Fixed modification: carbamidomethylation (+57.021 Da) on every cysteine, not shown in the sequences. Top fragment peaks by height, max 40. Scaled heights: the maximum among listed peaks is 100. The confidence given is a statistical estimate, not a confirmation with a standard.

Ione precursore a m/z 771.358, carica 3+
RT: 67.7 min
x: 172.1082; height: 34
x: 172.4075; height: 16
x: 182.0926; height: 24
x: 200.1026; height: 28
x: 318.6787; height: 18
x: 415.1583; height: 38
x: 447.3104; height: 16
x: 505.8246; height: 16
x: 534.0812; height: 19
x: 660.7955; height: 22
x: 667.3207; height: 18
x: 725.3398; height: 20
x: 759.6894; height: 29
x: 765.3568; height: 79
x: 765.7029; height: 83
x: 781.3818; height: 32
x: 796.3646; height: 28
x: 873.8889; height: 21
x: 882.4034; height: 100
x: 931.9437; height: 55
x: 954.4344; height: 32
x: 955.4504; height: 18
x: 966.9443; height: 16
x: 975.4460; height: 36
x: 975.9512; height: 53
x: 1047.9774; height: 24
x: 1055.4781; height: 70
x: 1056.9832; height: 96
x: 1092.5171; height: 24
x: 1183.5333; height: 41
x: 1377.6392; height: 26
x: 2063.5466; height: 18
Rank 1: QAYSVSDLAGHQTSAESW[Trp->Kynurenin]GTGR, 80%
Measured neutral mass: 2311.052 Da
Fragment assignments:
y6 667.3207
y7 796.3646
y9 954.4344
y10 1055.4781
y11 1183.5333
y12^2+ 660.7955
y13 1377.6392
y15^2+ 781.3818
y17^2+ 882.4034
y18^2+ 931.9437
y19^2+ 975.4460
y20^2+ 1056.9832
y21^2+ 1092.5171
b2 200.1026
y17-NH3^2+ 873.8889
y19-NH3^2+ 966.9443
y20-H2O^2+ 1047.9774
b2-H2O 182.0926
a2 172.1082
precursor-H2O^3+ 765.3568
y19^2+ iso1 975.9512

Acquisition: The study's record names Ramazzottius varieornatus and Hypsibius exemplaris. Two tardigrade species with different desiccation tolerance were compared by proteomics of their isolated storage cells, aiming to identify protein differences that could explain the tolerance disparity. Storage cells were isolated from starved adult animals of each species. For digestion, trypsin was used. Instrument: Orbitrap Exploris 480; fragmentation: HCD.